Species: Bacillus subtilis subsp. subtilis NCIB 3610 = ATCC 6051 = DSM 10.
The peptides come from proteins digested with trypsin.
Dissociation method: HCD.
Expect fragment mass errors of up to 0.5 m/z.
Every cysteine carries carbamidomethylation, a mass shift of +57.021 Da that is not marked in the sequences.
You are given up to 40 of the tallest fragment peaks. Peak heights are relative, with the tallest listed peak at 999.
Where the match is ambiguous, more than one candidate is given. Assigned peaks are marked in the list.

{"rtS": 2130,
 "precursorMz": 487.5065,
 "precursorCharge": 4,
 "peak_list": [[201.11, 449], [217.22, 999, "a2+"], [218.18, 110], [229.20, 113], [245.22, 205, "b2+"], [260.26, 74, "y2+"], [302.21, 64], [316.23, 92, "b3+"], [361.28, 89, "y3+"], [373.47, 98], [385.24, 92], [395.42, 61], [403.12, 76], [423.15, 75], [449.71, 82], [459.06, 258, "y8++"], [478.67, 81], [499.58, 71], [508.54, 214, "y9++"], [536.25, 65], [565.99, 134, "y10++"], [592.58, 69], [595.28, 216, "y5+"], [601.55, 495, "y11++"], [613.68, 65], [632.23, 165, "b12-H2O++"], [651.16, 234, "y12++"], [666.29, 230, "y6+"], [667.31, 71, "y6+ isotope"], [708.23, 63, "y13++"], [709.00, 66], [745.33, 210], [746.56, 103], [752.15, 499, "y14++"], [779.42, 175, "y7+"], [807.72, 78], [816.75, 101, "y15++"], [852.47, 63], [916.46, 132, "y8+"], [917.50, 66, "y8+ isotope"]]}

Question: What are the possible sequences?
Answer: MIAESDVADVHIAPHTLK (confidence 99%)

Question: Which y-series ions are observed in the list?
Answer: y2, y3, y5, y6, y7, y8, y9, y10, y11, y12, y13, y14 and y15.

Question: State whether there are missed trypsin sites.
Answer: No site was missed.